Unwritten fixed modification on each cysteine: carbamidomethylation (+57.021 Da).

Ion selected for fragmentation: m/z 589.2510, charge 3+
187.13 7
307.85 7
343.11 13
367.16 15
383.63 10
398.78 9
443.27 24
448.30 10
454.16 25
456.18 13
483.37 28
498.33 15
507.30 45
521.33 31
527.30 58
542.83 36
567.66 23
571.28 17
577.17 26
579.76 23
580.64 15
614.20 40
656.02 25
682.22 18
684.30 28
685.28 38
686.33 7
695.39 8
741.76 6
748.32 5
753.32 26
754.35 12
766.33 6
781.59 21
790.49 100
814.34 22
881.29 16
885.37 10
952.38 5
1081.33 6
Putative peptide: ADPDGPEAQAEACSGER[Label:13C(6)]
P(correct): 99%
Molecular formula: C62[13C]6H106N22O31S
Explained intensity: 71%
Cleavages seen: 12 of 16
Observed mass: 1764.731 Da
Order taken from the database: A1-D2, P6-E7, G15-R17
Explained peaks:
mz,ion
367.16,y3
454.16,y4
614.20,y5
307.85,y5(2+)
685.28,y6
343.11,y6(2+)
814.34,y7
885.37,y8
443.27,y8(2+)
507.30,y9(2+)
542.83,y10(2+)
656.02,y12(2+)
684.30,y13(2+)
741.76,y14(2+)
790.49,y15(2+)
187.13,b2
456.18,b5
682.22,b7
753.32,b8
881.29,b9
952.38,b10
1081.33,b11
577.17,b12(2+)
498.33,y9-18(2+)
567.66,b12-18(2+)
686.33,y6+i
754.35,b8+i

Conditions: The biological source of the sample is Homo sapiens. Sample conditions: strain: Flp-In T-REx 293; material: cells; time: 3 h induction. The digesting enzyme was trypsin. Spectra from LTQ Orbitrap Elite. Fragments were measured at unit resolution, so match them within 0.5 m/z.